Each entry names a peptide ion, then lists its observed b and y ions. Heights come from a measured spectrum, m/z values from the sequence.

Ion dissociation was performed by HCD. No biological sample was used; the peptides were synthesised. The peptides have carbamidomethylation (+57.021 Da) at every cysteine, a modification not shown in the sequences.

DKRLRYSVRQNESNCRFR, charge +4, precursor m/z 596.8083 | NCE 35
175.119	76	y1
239.648	5	y3(2+)
244.129	5	b2
319.663	7	y4(2+)
322.187	22	y2
335.211	22	b5(2+)
376.685	3	y5(2+)
392.232	6	b9(3+)
400.230	9	b3
420.201	100	y6(2+)
434.918	4	b10(3+)
472.932	4	b11(3+)
478.288	6	y3
484.722	6	y7(2+)
489.241	5	y11(3+)
509.793	3	b8(2+)
515.946	8	b12(3+)
541.743	4	y8(2+)
544.957	6	b13(3+)
605.773	26	y9(2+)
624.640	6	y14(3+)
651.873	6	b10(2+)
662.334	13	y15(3+)
688.349	9	b16(3+)

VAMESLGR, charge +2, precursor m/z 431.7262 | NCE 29
171.113	35	b2
175.119	8	y1
232.140	5	y2
302.153	2	b3
345.224	5	y3
346.673	5	y6(2+)
432.257	54	y4
561.299	55	y5
692.340	100	y6
763.377	58	y7

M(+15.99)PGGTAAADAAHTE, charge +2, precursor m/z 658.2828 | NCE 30
148.060	9	y1
245.095	97	b2
249.108	18	y2
302.117	22	b3
359.138	13	b4
386.167	83	y3
457.204	22	y4
460.186	11	b5
528.241	35	y5
531.223	13	b6
534.232	46	b12(2+)
584.756	100	b13(2+)
643.268	30	y6
714.305	63	y7
785.342	69	y8
788.324	14	b9
856.380	82	y9
930.399	29	b11
957.427	27	y10
1014.449	47	y11
1071.470	68	y12
1168.505	27	b13
1168.523	27	y13

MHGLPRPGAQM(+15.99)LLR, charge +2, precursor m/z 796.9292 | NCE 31
175.119	100	y1
269.107	62	b2
326.128	64	b3
439.212	53	b4
577.827	16	y10(2+)
653.331	15	b12(2+)
692.366	32	b6
709.873	19	b13(2+)
747.418	35	y6
789.419	65	b7
901.492	22	y8
1418.740	19	b13

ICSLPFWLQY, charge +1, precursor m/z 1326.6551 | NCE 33
182.081	3	y1
274.122	57	b2
310.140	41	y2
361.154	100	b3
423.224	12	y3
474.238	16	b4
571.291	4	b5
609.303	10	y4
718.359	5	b6
853.424	26	y6
904.439	14	b7
966.508	2	y7
1017.523	8	b8
1145.581	2	b9

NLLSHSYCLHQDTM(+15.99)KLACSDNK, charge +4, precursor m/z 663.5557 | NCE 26
147.113	20	y1
228.134	36	b2
261.156	47	y2
341.218	20	b3
592.276	16	y10(2+)
623.245	14	y5
653.313	31	b16(3+)
667.294	10	y16(3+)
694.282	37	y6
696.305	14	y17(3+)
741.991	25	y18(3+)
771.002	83	y19(3+)
782.348	13	y13(2+)
797.689	60	b20(3+)
808.696	100	y20(3+)
858.877	15	b14(2+)
1082.497	9	y9